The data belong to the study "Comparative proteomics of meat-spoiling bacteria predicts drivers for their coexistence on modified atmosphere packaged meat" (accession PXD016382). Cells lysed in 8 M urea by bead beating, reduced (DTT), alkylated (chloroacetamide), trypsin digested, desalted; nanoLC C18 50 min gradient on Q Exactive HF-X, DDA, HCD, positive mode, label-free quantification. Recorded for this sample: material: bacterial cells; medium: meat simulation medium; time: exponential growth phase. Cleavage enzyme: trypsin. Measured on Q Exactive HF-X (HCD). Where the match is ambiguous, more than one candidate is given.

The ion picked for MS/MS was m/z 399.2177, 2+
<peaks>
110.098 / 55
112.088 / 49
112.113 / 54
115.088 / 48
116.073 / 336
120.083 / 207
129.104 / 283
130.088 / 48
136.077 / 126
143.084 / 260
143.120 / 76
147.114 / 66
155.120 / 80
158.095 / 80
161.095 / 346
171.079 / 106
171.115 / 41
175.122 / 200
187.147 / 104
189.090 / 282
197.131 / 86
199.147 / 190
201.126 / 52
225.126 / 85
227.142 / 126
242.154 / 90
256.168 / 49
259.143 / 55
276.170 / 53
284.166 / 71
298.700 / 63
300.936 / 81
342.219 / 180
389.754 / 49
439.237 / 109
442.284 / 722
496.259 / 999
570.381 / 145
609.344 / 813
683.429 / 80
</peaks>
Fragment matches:
mz,ion
496.259,y4
609.344,y5
161.095,a2
189.090,b2
175.122,y1
136.077,imm Y
439.237,y3
171.079,b2-H2O
158.095,y1-NH3
143.120,internal LG-CO
284.166,b3-H2O
259.143,y2-NH3
276.170,y2
112.088,imm R-NH3
171.115,internal LG
Peptide: STLGYTR
ID confidence: 99%
Mods: none; Chemical formula: C34H56N10O12; Error: +16.2 ppm; Explained intensity: 49%; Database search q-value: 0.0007; Protein match: Protein translocase subunit SecA (secA, A0A2X0R1Y7); Neutral mass: 796.421 Da; Residues whose order the peaks leave open: S1-T2